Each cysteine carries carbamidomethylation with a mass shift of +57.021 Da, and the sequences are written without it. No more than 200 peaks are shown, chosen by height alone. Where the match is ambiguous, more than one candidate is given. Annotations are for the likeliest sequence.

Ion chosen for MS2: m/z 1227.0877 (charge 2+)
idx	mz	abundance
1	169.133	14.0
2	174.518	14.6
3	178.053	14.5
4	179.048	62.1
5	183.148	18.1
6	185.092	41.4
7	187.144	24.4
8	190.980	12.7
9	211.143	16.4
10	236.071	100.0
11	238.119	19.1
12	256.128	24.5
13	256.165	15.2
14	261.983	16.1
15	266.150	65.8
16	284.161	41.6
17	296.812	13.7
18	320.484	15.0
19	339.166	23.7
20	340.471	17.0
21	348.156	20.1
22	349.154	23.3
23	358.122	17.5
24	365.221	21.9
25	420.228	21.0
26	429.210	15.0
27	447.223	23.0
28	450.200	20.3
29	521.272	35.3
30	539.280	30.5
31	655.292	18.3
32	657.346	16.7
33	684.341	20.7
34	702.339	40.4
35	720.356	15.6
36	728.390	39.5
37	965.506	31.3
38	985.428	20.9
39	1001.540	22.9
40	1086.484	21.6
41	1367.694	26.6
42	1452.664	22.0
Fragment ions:
179.048  y1
236.071  y2
349.154  y3
450.200  y4
1452.664  y15
720.356  b7
1001.540  b10
185.092  b2-H2O
256.128  b3-H2O
539.280  b6-H2O
702.339  b7-H2O
266.150  internal PSV-H2O
284.161  internal PSV
447.223  internal PSVY
Rank 1: TTAPSVYPLAPVCGGTTGSSVTLGC
Estimated probability: 0.90
Next best: none in contention
Calculated mass: 2452.1614 Da
Cleavages seen: 6 of 24
Order not fixed by the main ion series: T1-Y7, P8-A10, P11-V21

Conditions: Source organism: Mus musculus. Recorded for this sample: strain: C57BL/6J; material: testis; time: 8 weeks of age; extract: calmodulin immunoprecipitation eluate. Digestion was done with trypsin. The instrument was Q Exactive HF. Note that fragments of known charge are reported as if singly charged.